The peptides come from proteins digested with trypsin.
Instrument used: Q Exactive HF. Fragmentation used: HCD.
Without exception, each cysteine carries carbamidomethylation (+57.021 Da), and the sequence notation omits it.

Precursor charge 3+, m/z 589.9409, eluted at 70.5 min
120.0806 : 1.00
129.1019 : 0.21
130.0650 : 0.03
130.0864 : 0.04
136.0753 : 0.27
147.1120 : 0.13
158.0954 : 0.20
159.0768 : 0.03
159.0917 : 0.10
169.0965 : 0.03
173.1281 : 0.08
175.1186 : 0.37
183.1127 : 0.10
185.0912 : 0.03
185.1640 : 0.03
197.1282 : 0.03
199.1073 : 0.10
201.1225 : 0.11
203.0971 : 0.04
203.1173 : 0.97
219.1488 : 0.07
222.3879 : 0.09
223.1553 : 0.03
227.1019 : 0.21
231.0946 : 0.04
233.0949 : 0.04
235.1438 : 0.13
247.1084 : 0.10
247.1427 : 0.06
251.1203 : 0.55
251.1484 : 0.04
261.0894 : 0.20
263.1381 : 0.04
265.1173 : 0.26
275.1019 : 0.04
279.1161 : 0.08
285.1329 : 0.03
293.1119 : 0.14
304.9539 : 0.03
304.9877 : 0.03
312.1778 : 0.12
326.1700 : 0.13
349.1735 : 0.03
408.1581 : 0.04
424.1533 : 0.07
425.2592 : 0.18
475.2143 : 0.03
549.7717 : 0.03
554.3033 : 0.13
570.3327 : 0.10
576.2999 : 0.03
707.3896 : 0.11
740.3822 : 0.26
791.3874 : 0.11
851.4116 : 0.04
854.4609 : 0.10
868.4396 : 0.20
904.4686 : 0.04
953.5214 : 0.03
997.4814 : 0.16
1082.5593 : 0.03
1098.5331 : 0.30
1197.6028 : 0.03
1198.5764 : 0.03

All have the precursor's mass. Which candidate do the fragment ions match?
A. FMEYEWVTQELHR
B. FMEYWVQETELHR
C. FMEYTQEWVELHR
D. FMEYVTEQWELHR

D, namely FMEYVTEQWELHR.

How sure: 0.99
Labelled peaks: 120.0806: F immonium | 136.0753: Y immonium | 159.0917: W immonium | 173.1281: VT-CO internal | 175.1186: y1 | 183.1127: VT-H2O internal | 201.1225: VT internal | 223.1553: LH-CO internal | 233.0949: ME-CO internal | 235.1438: YV-CO internal | 251.1203: a2 | 251.1484: LH internal | 261.0894: ME internal | 263.1381: YV internal | 265.1173: EY-CO internal | 275.1019: EY-H2O internal | 279.1161: b2 | 293.1119: EY internal | 312.1778: y2 | 408.1581: b3 | 424.1533: MEY internal | 425.2592: y3 | 549.7717: y8 2+ | 554.3033: y4 | 740.3822: y5 | 851.4116: y6-NH3 | 868.4396: y6 | 997.4814: y7 | 1098.5331: y8 | 1197.6028: y9
Likely co-fragmented peptide: VFLTTAEVISQQVSDK, charge 3, m/z 588.98; its peaks: 147.1120: y1 | 247.1427: b2 | 349.1735: y3 | 576.2999: y5 | 791.3874: y7 | 904.4686: y8